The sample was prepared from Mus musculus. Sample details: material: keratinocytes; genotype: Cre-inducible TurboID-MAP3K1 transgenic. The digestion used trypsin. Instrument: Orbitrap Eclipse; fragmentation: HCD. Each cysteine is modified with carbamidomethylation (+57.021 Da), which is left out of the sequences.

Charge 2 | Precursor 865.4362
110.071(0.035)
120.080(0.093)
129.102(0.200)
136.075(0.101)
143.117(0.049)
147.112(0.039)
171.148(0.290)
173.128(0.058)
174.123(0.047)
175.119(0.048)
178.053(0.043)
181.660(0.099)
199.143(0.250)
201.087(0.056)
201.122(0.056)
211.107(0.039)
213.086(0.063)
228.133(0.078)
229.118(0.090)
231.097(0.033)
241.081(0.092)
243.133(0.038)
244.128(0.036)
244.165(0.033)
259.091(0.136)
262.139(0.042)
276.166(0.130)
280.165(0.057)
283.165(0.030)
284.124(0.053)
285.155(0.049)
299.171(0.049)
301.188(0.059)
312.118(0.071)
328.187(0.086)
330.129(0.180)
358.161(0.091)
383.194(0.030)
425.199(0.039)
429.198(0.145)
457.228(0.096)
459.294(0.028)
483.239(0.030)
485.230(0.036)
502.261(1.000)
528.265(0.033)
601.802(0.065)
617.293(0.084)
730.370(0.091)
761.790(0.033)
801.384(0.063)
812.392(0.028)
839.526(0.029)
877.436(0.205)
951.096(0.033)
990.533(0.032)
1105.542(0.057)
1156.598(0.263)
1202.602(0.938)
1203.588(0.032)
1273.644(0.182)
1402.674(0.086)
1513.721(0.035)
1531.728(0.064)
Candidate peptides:
1. VVEEAPS(+27.99)IFLDPETR | 90%
PTMs: formylation on S7 | Chemical formula: C77H120N18O27 | Calculated mass: 1728.8570 Da | Precursor error: +0.5 ppm | Share of listed intensity explained: 74% | Taxon: Mus musculus | Measured neutral mass: 1728.858 Da | Residues the ladder does not order: P12-E13
Marked peaks: 120.080 = immonium F, 171.148 = a2, 175.119 = y1, 199.143 = b2, 201.087 = int. EA, 201.122 = int. VE-CO, 211.107 = int. VE-H2O, 213.086 = int. PS(+27.99), 229.118 = int. VE, 231.097 = int. ET, 241.081 = int. EE-H2O, 259.091 = int. EE, 276.166 = y2, 284.124 = int. APS(+27.99), 312.118 = int. EEA-H2O, 328.187 = b3, 330.129 = int. EEA, 358.161 = int. VEE, 429.198 = int. VEEA, 457.228 = b4, 485.230 = y4-NH3, 502.261 = y4, 528.265 = b5, 601.802 = y10++, 617.293 = y5, 730.370 = y6, 877.436 = y7, 990.533 = y8, 1105.542 = y9, 1202.602 = y10, 1273.644 = y11, 1402.674 = y12, 1513.721 = y13-H2O, 1531.728 = y13